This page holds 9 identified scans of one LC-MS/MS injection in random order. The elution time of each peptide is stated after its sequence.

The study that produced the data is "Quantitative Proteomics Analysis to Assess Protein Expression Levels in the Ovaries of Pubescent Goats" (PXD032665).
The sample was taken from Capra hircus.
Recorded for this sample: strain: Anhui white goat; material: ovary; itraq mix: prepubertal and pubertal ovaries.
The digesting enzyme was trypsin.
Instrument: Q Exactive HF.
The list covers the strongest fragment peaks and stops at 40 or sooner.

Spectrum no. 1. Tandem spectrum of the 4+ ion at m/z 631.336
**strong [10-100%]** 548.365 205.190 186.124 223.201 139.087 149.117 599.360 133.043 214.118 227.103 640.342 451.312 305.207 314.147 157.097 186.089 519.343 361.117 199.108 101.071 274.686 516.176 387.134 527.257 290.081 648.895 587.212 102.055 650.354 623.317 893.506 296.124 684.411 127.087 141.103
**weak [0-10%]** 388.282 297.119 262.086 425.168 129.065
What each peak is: imm. Q = 101.07, imm. E = 102.06, imm. C(cam) = 133.04, a2+ = 186.12, b2+ = 214.12, y2++ = 274.69, int. C[Carbamidomethyl]EA = 361.12, y1+ = 451.31, y4++ = 519.34, b5+ = 527.26, y2+ = 548.37, int. PEC[Carbamidomethyl]EA = 587.21, y5++ = 599.36, b6-NH3+ = 623.32, b6+ = 640.34, y6++ = 648.90, int. C[Carbamidomethyl]GK[iTRAQ8plex] = 650.35, y7++ = 684.41
ID: NVGQQLPEC[Carbamidomethyl]EAVC[Carbamidomethyl]GK[iTRAQ8plex]PK[iTRAQ8plex]
Estimated confidence: secure
Alternative assignments: n/a
RT: 31.2 min

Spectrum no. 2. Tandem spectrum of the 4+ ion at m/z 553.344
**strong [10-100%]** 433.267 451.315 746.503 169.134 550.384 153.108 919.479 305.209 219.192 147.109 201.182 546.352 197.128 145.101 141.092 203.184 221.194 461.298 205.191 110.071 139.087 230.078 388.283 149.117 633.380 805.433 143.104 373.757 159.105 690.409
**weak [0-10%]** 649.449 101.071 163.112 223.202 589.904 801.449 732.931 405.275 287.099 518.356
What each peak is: imm. Q = 101.07, int. PV-CO = 169.13, int. PV = 197.13, int. N[Deamidated]N = 230.08, int. GN[Deamidated]N = 287.10, cleaved tag = 305.21, y4++ = 373.76, a1+ = 405.28, b1+ = 433.27, y1+ = 451.32, a2+ = 518.36, b2+ = 546.35, y2+ = 550.38, y5++ = 589.90, b3+ = 633.38, y3+ = 649.45, b4+ = 690.41, b8++ = 732.93, y4+ = 746.50, b5+ = 805.43, b6+ = 919.48
ID: [iTRAQ8plex]-QLSGN[Deamidated]NIK[iTRAQ8plex]PVVK[iTRAQ8plex]
Estimated confidence: probable
Alternative assignments: [iTRAQ8plex]-QLSGNN[Deamidated]IK[iTRAQ8plex]PVVK[iTRAQ8plex], outside chance
RT: 33.6 min

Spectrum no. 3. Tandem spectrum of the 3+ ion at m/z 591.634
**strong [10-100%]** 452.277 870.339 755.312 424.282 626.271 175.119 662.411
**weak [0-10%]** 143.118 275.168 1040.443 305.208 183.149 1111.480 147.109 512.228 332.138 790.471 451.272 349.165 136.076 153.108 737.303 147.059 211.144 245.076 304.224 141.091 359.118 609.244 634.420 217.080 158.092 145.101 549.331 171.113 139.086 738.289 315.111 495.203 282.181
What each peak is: imm. Y = 136.08, int. GL-CO = 143.12, y1-NH3+ = 158.09, int. GL = 171.11, y1+ = 175.12, int. PL-CO = 183.15, int. PL = 211.14, int. DE-CO = 217.08, int. DE = 245.08, int. PLA = 282.18, y2-NH3+ = 332.14, y2+ = 349.17, int. DEN = 359.12, a1+ = 424.28, b1+ = 452.28, y3-NH3+ = 495.20, y3+ = 512.23, b2+ = 549.33, y4-NH3+ = 609.24, y4+ = 626.27, a3+ = 634.42, b3+ = 662.41, y5-H2O+ = 737.30, y5-NH3+ = 738.29, y5+ = 755.31, b5+ = 790.47, y6+ = 870.34, y8+ = 1040.44, y9+ = 1111.48
ID: [iTRAQ8plex]-FPLAGLDENYC[Propionamide]R
Estimated confidence: probable
Alternative assignments: n/a
RT: 49.7 min

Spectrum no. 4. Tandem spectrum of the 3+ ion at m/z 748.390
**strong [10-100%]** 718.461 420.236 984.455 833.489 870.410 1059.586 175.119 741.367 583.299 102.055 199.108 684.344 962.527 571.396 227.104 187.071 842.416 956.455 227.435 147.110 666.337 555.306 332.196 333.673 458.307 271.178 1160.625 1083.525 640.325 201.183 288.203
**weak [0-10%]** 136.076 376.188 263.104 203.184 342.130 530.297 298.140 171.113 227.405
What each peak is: imm. E = 102.06, imm. Y = 136.08, int. AV = 171.11, y1+ = 175.12, int. GE = 187.07, int. TP = 199.11, int. PE = 227.10, int. N[Deamidated]F = 263.10, y2-NH3+ = 271.18, y2+ = 288.20, int. FLA = 332.20, int. PEN[Deamidated] = 342.13, int. N[Deamidated]FL = 376.19, b1+ = 420.24, y4+ = 458.31, y9++ = 530.30, a2+ = 555.31, y5+ = 571.40, b2+ = 583.30, b3-H2O+ = 666.34, b3+ = 684.34, y6+ = 718.46, b4+ = 741.37, y7+ = 833.49, a5+ = 842.42, b5+ = 870.41, a6+ = 956.46, y8+ = 962.53, b6+ = 984.46, y9+ = 1059.59, b7+ = 1083.53, y10+ = 1160.63
ID: [iTRAQ8plex]-DYTGENVTPEN[Deamidated]FLAVLR
Estimated confidence: secure
Alternative assignments: n/a
RT: 56.5 min

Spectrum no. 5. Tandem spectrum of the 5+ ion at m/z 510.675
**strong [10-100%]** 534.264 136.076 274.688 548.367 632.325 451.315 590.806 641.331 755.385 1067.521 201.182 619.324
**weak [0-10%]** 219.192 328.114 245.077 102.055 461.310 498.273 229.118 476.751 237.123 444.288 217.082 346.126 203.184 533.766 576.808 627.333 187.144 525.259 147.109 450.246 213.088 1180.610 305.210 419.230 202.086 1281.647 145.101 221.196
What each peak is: imm. E = 102.06, imm. Y = 136.08, int. DE-CO = 217.08, int. DL = 229.12, int. DE = 245.08, y2++ = 274.69, cleaved tag = 305.21, int. DET-H2O = 328.11, int. DET = 346.13, y1+ = 451.32, b1+ = 461.31, b5++ = 476.75, b6-H2O++ = 525.26, b6++ = 534.26, y2+ = 548.37, b7++ = 590.81, b8-H2O++ = 632.33, b8++ = 641.33, b10++ = 755.39, b6+ = 1067.52, b7+ = 1180.61, b8+ = 1281.65
ID: [iTRAQ8plex]-RPC[Carbamidomethyl]FSDLTLDETYVPK[iTRAQ8plex]
Estimated confidence: secure
Alternative assignments: n/a
RT: 44.9 min

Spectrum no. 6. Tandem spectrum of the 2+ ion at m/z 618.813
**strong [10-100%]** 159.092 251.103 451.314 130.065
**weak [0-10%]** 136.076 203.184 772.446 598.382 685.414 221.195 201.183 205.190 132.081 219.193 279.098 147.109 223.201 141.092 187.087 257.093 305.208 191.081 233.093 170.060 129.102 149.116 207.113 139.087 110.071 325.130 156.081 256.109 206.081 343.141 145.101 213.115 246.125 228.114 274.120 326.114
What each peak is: imm. Y = 136.08, imm. W = 159.09, a2+ = 251.10, b2+ = 279.10, cleaved tag = 305.21, y1+ = 451.31, y2+ = 598.38, y3+ = 685.41, y4+ = 772.45
ID: DYWSSFK[iTRAQ8plex]
Estimated confidence: secure
Alternative assignments: n/a
RT: 41.8 min

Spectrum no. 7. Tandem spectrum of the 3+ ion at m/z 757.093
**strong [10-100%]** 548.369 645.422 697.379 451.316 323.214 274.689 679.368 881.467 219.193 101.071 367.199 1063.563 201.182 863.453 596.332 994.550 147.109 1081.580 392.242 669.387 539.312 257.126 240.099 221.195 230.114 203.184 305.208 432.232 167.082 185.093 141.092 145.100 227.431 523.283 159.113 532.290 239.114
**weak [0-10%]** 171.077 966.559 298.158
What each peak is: imm. Q = 101.07, int. PS-H2O = 167.08, int. PS = 185.09, int. TQ = 230.11, y2++ = 274.69, y3++ = 323.21, b1+ = 392.24, y1+ = 451.32, b2+ = 539.31, y2+ = 548.37, b3+ = 596.33, y3+ = 645.42, a4+ = 669.39, b4-H2O+ = 679.37, b4+ = 697.38, b6-H2O+ = 863.45, b6+ = 881.47, a7+ = 966.56, b7+ = 994.55, b8-H2O+ = 1063.56, b8+ = 1081.58
ID: [iTRAQ8plex]-SFGTPSISVSTQQPPK[iTRAQ8plex]
Estimated confidence: secure
Alternative assignments: n/a
RT: 39.3 min

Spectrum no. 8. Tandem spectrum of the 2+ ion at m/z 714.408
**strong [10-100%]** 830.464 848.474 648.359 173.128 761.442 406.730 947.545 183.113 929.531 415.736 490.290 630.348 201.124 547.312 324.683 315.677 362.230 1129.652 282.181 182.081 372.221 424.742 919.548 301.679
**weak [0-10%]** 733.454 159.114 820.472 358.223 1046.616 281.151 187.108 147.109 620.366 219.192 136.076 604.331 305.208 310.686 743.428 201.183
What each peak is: imm. Y = 136.08, int. SV-CO = 159.11, int. LS-CO = 173.13, y1+ = 182.08, int. LS-H2O = 183.11, int. SV = 187.11, int. LS = 201.12, y2+ = 281.15, cleaved tag = 305.21, b1+ = 362.23, b2+ = 490.29, b3+ = 547.31, a4+ = 620.37, b4-H2O+ = 630.35, b4+ = 648.36, b5-H2O+ = 743.43, b5+ = 761.44, b6-H2O+ = 830.46, b6+ = 848.47, a7+ = 919.55, b7-H2O+ = 929.53, b7+ = 947.55, b8+ = 1046.62, b9-H2O+ = 1129.65
ID: [iTRAQ8plex]-GQGTLSVVTVY
Estimated confidence: secure
Alternative assignments: n/a
RT: 47.8 min

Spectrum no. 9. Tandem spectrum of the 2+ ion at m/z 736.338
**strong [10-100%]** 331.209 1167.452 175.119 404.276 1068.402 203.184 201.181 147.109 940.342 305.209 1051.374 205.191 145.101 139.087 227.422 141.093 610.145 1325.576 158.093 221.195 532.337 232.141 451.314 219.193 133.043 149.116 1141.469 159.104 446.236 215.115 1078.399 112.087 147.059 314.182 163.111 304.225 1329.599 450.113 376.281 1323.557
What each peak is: imm. R-NH3 = 112.09, imm. C(cam) = 133.04, y1-NH3+ = 158.09, y1+ = 175.12, y2-NH3+ = 215.12, y2+ = 232.14, y3-NH3+ = 314.18, y3+ = 331.21, b1+ = 404.28, y4+ = 446.24, int. C[Propionamide]C[Carbamidomethyl]D = 450.11, b2+ = 532.34, int. C[Carbamidomethyl]C[Propionamide]C[Carbamidomethyl]D = 610.15, y7+ = 940.34, y8-NH3+ = 1051.37, y8+ = 1068.40, b6+ = 1141.47
ID: [iTRAQ8plex]-VQC[Carbamidomethyl]C[Propionamide]C[Carbamidomethyl]DVGR
Estimated confidence: probable
Alternative assignments: n/a
RT: 23.6 min